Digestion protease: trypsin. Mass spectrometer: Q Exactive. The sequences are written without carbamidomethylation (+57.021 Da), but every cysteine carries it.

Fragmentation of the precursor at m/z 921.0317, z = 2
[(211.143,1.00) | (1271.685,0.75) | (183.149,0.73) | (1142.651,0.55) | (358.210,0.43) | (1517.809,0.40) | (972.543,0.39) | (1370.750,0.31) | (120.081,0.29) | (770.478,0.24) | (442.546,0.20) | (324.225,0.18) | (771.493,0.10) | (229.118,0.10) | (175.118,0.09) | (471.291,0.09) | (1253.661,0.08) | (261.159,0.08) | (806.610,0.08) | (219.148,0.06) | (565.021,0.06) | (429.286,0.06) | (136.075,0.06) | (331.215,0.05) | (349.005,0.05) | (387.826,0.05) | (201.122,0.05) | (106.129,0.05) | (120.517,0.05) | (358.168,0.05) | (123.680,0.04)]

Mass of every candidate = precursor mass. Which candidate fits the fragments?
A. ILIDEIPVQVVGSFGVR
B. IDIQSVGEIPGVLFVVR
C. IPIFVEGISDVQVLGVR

C fits best. Compare the matched b and y ions: 2 for A, 2 for B and 11 for C.

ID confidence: firm, 99%
Ions assigned: y1 +R 175.12, y3 +GV 331.22, y7 770.48, y9 +SD 972.54, y11 +GI 1142.65, y12 +E 1271.69, y13 +V 1370.75, y14 +F 1517.81, b2 +IP 211.14, b3 +I 324.23, b4 +F 471.29, y12-H2O 1253.66, a2 183.15, internal IS 201.12, internal VE 229.12, internal IF 261.16, internal PIF 358.21, imm. F 120.08